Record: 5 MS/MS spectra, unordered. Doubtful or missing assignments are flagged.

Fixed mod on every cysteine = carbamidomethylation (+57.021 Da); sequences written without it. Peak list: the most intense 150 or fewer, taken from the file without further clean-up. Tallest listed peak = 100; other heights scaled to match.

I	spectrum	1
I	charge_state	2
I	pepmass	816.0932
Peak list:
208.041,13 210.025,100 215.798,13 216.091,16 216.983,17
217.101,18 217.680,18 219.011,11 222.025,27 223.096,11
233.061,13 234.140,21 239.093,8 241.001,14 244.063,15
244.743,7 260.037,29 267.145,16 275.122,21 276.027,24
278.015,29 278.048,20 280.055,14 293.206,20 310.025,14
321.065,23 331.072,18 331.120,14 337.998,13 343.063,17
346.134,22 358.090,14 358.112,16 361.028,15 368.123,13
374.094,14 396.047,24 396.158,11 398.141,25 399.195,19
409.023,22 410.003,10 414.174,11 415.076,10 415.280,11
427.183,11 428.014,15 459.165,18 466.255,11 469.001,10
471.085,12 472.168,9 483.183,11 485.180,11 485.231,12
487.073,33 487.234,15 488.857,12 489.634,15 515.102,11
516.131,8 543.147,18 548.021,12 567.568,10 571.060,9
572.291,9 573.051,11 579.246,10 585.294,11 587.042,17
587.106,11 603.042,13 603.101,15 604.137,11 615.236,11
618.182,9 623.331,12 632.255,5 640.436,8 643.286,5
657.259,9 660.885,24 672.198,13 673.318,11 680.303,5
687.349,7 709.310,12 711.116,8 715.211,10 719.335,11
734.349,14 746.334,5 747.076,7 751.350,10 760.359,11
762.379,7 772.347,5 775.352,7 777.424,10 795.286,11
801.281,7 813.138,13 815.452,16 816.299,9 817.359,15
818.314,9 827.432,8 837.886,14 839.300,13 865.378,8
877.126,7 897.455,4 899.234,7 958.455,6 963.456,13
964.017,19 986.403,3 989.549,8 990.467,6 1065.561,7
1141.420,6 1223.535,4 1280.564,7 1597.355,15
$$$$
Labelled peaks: no ion series assigned
Match: no reliable match

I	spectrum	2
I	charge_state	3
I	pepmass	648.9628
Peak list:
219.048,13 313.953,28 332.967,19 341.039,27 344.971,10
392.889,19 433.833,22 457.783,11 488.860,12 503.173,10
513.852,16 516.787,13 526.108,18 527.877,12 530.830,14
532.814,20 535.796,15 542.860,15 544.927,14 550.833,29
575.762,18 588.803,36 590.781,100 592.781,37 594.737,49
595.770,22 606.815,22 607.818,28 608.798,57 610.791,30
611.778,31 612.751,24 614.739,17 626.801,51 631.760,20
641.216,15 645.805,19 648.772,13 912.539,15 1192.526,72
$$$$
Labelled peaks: no ion series assigned
Match: unassigned

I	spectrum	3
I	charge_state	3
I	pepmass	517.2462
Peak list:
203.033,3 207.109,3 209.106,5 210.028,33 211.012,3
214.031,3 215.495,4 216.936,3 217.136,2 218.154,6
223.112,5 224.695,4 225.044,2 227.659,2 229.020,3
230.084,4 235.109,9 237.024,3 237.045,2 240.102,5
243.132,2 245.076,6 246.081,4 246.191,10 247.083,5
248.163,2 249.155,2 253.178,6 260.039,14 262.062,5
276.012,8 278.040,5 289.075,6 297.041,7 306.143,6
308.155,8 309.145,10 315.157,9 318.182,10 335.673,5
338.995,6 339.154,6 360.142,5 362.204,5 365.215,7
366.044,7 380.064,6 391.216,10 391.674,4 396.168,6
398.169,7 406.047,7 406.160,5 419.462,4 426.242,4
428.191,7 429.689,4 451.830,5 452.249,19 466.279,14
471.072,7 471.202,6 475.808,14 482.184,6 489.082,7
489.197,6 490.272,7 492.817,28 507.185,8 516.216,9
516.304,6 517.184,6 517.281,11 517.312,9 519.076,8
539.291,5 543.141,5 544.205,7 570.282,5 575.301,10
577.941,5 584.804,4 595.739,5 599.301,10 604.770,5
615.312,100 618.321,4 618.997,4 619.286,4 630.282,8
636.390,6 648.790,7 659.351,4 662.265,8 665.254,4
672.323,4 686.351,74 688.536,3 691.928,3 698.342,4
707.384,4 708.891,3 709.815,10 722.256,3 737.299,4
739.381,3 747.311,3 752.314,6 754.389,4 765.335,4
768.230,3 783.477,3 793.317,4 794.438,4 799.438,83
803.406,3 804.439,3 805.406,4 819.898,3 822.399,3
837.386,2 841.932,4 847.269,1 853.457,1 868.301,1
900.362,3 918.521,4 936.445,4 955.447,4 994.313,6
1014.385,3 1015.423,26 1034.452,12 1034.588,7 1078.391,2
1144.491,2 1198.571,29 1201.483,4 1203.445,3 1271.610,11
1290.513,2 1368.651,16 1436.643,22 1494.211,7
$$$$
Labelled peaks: no ion series assigned
Match: no confident match

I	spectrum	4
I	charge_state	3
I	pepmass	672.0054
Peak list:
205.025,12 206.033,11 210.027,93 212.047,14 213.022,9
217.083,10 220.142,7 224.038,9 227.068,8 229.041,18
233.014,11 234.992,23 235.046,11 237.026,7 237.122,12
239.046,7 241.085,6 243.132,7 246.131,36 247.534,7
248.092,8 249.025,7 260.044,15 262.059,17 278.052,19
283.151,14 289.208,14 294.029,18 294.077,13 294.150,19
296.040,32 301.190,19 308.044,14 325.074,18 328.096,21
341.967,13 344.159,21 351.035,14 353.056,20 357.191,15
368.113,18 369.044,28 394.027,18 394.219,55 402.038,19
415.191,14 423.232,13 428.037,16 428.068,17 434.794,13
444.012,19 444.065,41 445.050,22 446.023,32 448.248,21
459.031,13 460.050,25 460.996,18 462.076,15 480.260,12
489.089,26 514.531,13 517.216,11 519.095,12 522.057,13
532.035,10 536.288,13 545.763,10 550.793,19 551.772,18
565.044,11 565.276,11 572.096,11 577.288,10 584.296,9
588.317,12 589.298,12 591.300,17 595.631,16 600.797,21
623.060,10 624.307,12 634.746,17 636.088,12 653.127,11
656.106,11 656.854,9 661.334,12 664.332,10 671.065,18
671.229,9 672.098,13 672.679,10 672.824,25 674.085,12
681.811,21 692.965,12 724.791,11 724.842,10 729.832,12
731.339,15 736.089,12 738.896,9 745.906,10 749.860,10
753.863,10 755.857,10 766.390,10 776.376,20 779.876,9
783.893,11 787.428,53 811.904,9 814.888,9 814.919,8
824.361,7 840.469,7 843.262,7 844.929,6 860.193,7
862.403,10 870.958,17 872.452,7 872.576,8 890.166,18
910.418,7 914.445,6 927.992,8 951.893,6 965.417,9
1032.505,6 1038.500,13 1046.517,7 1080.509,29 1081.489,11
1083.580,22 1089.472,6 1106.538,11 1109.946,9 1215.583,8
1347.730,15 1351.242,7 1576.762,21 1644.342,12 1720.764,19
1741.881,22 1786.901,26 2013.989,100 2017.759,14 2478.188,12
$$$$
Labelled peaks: no ion series assigned
Match: none found

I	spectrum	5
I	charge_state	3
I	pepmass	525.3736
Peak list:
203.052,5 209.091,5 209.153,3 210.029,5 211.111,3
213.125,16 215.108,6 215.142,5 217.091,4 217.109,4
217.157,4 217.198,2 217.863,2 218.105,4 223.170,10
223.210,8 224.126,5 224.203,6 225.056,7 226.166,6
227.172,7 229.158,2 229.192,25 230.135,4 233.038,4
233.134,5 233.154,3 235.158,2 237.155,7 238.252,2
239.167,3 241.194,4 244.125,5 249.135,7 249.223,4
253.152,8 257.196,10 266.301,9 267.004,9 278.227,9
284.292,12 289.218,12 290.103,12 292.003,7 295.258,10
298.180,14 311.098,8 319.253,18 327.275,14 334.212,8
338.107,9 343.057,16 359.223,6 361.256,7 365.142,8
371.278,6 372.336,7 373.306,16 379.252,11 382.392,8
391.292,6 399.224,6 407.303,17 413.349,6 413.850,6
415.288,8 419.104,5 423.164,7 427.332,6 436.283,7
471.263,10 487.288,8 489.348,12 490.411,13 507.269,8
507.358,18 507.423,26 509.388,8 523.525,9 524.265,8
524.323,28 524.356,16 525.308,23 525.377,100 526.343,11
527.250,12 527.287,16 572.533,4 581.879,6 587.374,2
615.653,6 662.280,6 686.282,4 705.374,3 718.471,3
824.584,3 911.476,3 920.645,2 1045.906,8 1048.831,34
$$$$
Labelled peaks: no ion series assigned
Match: not identified

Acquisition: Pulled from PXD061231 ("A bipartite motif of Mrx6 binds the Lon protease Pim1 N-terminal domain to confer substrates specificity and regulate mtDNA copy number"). Derived from Saccharomyces cerevisiae. The peptides result from digestion with trypsin. Which instrument? impact II. Charge deconvolution was applied to those fragments whose charge was readable.